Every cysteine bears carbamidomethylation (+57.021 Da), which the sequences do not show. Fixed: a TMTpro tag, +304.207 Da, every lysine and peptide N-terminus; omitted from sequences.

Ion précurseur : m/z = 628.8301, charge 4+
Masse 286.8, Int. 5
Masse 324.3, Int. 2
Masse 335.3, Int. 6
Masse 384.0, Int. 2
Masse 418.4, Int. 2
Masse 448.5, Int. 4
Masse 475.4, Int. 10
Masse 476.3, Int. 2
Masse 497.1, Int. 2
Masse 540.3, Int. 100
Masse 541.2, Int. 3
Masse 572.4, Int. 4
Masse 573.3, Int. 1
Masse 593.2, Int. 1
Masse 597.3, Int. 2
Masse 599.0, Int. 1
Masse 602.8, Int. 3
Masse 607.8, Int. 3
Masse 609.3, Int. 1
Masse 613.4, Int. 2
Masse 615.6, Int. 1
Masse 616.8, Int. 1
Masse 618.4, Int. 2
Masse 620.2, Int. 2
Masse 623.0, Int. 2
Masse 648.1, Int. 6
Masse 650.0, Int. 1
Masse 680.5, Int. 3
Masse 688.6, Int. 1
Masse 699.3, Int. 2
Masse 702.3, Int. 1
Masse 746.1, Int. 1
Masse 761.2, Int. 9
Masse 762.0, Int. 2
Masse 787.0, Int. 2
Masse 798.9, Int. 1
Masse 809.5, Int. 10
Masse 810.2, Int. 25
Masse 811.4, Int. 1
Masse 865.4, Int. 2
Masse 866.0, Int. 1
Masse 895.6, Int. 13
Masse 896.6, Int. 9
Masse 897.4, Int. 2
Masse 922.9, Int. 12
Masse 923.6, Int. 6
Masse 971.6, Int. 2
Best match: LGPPPEPPGGLCHGHPQPQVH (90%)
Modifications: only the fixed ones
Calculated monoisotopic mass: 2511.2766 Da
Intensity explained: 62%
Backbone bonds with an ion: 6 of 20
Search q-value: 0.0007
Protein match: Nuclear factor NF-kappa-B p100 subunit (NFKB2, Q00653)
Protein positions: 880-900
Protein's organism: Homo sapiens
Precursor neutral mass: 2511.291 Da
Ion assignments:
Masse 286.8, Int. 5 = unassigned
Masse 324.3, Int. 2 = unassigned
Masse 335.3, Int. 6 = unassigned
Masse 384.0, Int. 2 = unassigned
Masse 418.4, Int. 2 = unassigned
Masse 448.5, Int. 4 = unassigned
Masse 475.4, Int. 10 = b2
Masse 476.3, Int. 2 = b2 M+1
Masse 497.1, Int. 2 = unassigned
Masse 540.3, Int. 100 = y15 3+
Masse 541.2, Int. 3 = unassigned
Masse 572.4, Int. 4 = b3
Masse 573.3, Int. 1 = b3 M+1
Masse 593.2, Int. 1 = unassigned
Masse 597.3, Int. 2 = unassigned
Masse 599.0, Int. 1 = unassigned
Masse 602.8, Int. 3 = unassigned
Masse 607.8, Int. 3 = unassigned
Masse 609.3, Int. 1 = unassigned
Masse 613.4, Int. 2 = unassigned
Masse 615.6, Int. 1 = unassigned
Masse 616.8, Int. 1 = unassigned
Masse 618.4, Int. 2 = unassigned
Masse 620.2, Int. 2 = unassigned
Masse 623.0, Int. 2 = unassigned
Masse 648.1, Int. 6 = unassigned
Masse 650.0, Int. 1 = unassigned
Masse 680.5, Int. 3 = unassigned
Masse 688.6, Int. 1 = unassigned
Masse 699.3, Int. 2 = y20 3+
Masse 702.3, Int. 1 = unassigned
Masse 746.1, Int. 1 = unassigned
Masse 761.2, Int. 9 = y14 2+
Masse 762.0, Int. 2 = unassigned
Masse 787.0, Int. 2 = unassigned
Masse 798.9, Int. 1 = unassigned
Masse 809.5, Int. 10 = y15 2+
Masse 810.2, Int. 25 = unassigned
Masse 811.4, Int. 1 = unassigned
Masse 865.4, Int. 2 = unassigned
Masse 866.0, Int. 1 = unassigned
Masse 895.6, Int. 13 = b6
Masse 896.6, Int. 9 = b6 M+1
Masse 897.4, Int. 2 = unassigned
Masse 922.9, Int. 12 = y17 2+
Masse 923.6, Int. 6 = unassigned
Masse 971.6, Int. 2 = unassigned

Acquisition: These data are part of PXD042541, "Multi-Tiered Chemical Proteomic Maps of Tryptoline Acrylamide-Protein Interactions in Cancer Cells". The analysed material came from Homo sapiens. The sample: strain: Ramos; material: cells. Protein digestion was performed with trypsin. The technique used to fragment the peptides was CID. Low-resolution MS/MS; allow 0.5 m/z on fragment masses.